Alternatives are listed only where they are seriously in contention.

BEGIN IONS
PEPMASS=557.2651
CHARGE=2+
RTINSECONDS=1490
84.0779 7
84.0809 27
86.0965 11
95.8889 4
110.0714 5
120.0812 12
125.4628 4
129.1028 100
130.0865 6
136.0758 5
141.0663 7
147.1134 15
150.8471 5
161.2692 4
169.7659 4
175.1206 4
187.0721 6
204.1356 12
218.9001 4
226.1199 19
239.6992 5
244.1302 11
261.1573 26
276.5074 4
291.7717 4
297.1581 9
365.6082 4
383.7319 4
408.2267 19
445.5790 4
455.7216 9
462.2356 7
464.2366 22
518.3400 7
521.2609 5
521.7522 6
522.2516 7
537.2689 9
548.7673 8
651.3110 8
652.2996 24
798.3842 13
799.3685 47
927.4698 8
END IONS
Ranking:
- ADKFN[Deamidated]EFGGK (prob. 99%)
PTMs: deamidation on N5
Molecular formula: C50H72N12O17
Error: +1.6 ppm
Matched intensity: 72%
Residues the ladder does not order: none
Assignments: imm. K-NH3 84.0809, imm. F 120.0812, y1-H2O 129.1028, y1-NH3 130.0865, y1 147.1134, b2 187.0721, y2 204.1356, y3-NH3 244.1302, y3 261.1573, b3-H2O 297.1581, y4 408.2267, y8-NH3++ 455.7216, b4 462.2356, y8++ 464.2366, y9++ 521.7522, y9++ 13C 522.2516, y5 537.2689, y6 652.2996, y7 799.3685, y8 927.4698

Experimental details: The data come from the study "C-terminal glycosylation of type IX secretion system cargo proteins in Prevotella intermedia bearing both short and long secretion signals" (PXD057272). Species: Prevotella intermedia ATCC 25611 = DSM 20706. Sample details: strain: ATCC 25611; medium: brain-heart infusion and tryptic soy broth with hemin, vitamin K and cysteine; time: 24 h growth. Enzyme: trypsin. The experiment used Orbitrap Fusion Lumos as its mass spectrometer.